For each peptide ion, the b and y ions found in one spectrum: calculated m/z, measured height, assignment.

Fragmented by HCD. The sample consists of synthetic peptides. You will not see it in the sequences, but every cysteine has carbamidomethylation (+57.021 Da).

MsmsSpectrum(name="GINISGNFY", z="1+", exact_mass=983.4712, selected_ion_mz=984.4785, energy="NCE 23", m_z=[171.113,285.156,329.150,398.240,443.193,485.272,500.214,542.293,587.246,656.336,700.330,803.405,814.373,927.457], ab=[0.011,0.372,0.053,0.267,0.042,0.343,0.035,0.137,0.440,0.382,0.199,1.000,0.260,0.005], ann=["b2","b3","y2","b4","y3","b5","y4","b6","y5","b7","y6","b8","y7","y8"])

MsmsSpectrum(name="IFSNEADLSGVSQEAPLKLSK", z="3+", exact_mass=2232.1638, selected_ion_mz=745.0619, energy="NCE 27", m_z=[147.113,234.145,261.160,343.234,347.229,348.192,378.753,443.274,462.235,475.324,507.303,550.819,588.408,591.277,600.353,628.864,662.314,672.380,685.461,728.922,756.498,777.341,786.436,821.954,885.540,886.475,890.425,943.497,987.013,1013.599,1034.479,1044.036,1060.547,1100.631,1133.547,1199.699,1256.721,1343.753,1456.837,1571.864,1642.901], ab=[0.028,0.075,0.321,0.016,0.070,0.053,0.015,0.002,0.009,0.042,0.008,0.071,0.005,0.036,0.009,0.060,0.007,0.098,0.201,0.113,0.106,0.030,0.147,0.286,0.081,0.117,0.008,0.158,1.000,0.039,0.013,0.004,0.214,0.165,0.008,0.017,0.070,0.077,0.022,0.017,0.005], ann=["y1","y2","b2","y6 2+","y3","b3","y7 2+","y8 2+","b4","y4","y9 2+","y10 2+","y5","b5","y11 2+","y12 2+","b6","y13 2+","y6","y14 2+","y7","b7","y15 2+","y16 2+","y8","y17 2+","b8","y18 2+","y19 2+","y9","b10","b20 2+","y20 2+","y10","b11","y11","y12","y13","y14","y15","y16"])

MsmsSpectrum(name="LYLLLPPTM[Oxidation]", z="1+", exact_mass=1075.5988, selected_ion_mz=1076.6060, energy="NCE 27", m_z=[166.053,267.101,277.155,364.154,390.239,461.206,503.323,574.291,616.407,687.375,713.460,800.459,810.512,911.560], ab=[0.001,0.005,0.017,0.019,0.094,1.000,0.088,0.042,0.021,0.002,0.010,0.001,0.001,0.002], ann=["y1","y2","b2","y3","b3","y4","b4","y5","b5","y6","b6","y7","b7","b8"])

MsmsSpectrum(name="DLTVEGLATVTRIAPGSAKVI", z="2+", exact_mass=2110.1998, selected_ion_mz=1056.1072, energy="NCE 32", m_z=[132.102,229.118,231.170,330.166,359.265,429.234,430.302,517.334,558.277,574.356,615.298,671.409,685.388,720.906,728.383,742.446,748.962,777.472,799.420,841.460,841.994,855.530,891.528,900.467,942.052,990.560,998.594,1011.631,1112.679,1211.747,1256.684,1312.795,1369.769,1383.832,1440.806,1553.937], ab=[0.012,0.458,0.079,1.000,0.349,0.197,0.103,0.037,0.127,0.026,0.285,0.969,0.013,0.027,0.145,0.190,0.023,0.130,0.076,0.013,0.076,0.045,0.062,0.042,0.104,0.694,0.048,0.076,0.178,0.109,0.071,0.201,0.081,0.210,0.317,0.043], ann=["y1","b2","y2","b3","y3","b4","y4","y5","b5","y6","b6","y7","b13 2+","b14 2+","b7","y8","y15 2+","y16 2+","b8","b17 2+","y17 2+","y9","y18 2+","b9","y19 2+","b20 2+","y20 2+","y10","y11","y12","b12","y13","b13","y14","b14","y16"])

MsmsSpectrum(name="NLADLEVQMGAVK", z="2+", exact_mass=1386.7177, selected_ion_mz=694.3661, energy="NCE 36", m_z=[147.113,228.134,246.181,299.171,317.218,374.240,414.198,505.280,633.339,656.325,732.407,861.450,974.534,1089.561,1160.598], ab=[0.155,1.000,0.120,0.277,0.087,0.390,0.151,0.428,0.301,0.074,0.365,0.317,0.198,0.283,0.328], ann=["y1","b2","y2","b3","y3","y4","b4","y5","y6","b6","y7","y8","y9","y10","y11"])

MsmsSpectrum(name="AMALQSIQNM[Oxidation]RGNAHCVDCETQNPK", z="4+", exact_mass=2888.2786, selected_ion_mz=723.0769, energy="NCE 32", m_z=[147.113,203.085,244.166,274.122,358.208,387.206,587.315,694.290,725.642,763.337,792.348,815.341,835.034,872.729,876.388,896.408,991.415,1087.960,1090.483,1188.018,1250.514], ab=[0.101,1.000,0.554,0.951,0.116,0.124,0.151,0.209,0.150,0.096,0.507,0.116,0.443,0.378,0.291,0.535,0.375,0.147,0.227,0.109,0.139], ann=["y1","b2","y2","b3","y3","b4","y5","y11 2+","y18 3+","y19 3+","y20 3+","y14 2+","y21 3+","y22 3+","y7","y23 3+","y8","y18 2+","y9","y20 2+","y10"])

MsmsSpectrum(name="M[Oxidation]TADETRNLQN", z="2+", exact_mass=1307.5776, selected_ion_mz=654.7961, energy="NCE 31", m_z=[133.061,249.090,261.119,320.127,435.154,468.198,524.740,564.197,588.769,644.347,745.395,821.346,874.438,935.389,989.465,1048.473,1060.502,1161.549,1176.531], ab=[0.254,0.876,0.238,0.180,0.103,0.171,0.191,0.029,0.046,0.158,0.354,0.059,0.377,0.178,0.832,0.485,1.000,0.240,0.134], ann=["y1","b2","y2","b3","b4","b8 2+","b9 2+","b5","b10 2+","y5","y6","b7","y7","b8","y8","b9","y9","y10","b10"])

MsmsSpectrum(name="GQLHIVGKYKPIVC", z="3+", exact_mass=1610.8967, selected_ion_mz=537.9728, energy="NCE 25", m_z=[179.048,186.087,278.117,299.171,390.210,391.201,417.253,436.230,454.257,482.768,488.254,498.785,532.302,549.314,562.832,588.844,616.349,648.383,657.374,667.901,705.404,713.916,717.435,779.412,833.499,964.528,996.562,1063.597,1124.657,1176.681], ab=[1.000,0.272,0.237,0.043,0.027,0.012,0.035,0.106,0.016,0.063,0.119,0.014,0.301,0.136,0.072,0.060,0.063,0.141,0.250,0.283,0.078,0.453,0.983,0.135,0.035,0.051,0.009,0.031,0.015,0.023], ann=["y1","b2","y2","b3","y6 2+","y3","b8 2+","b4","y7 2+","y8 2+","y4","b9 2+","y9 2+","b5","b10 2+","y10 2+","y5","b6","y11 2+","b12 2+","b7","y12 2+","b13 2+","y6","b8","y8","b9","y9","b10","y10"])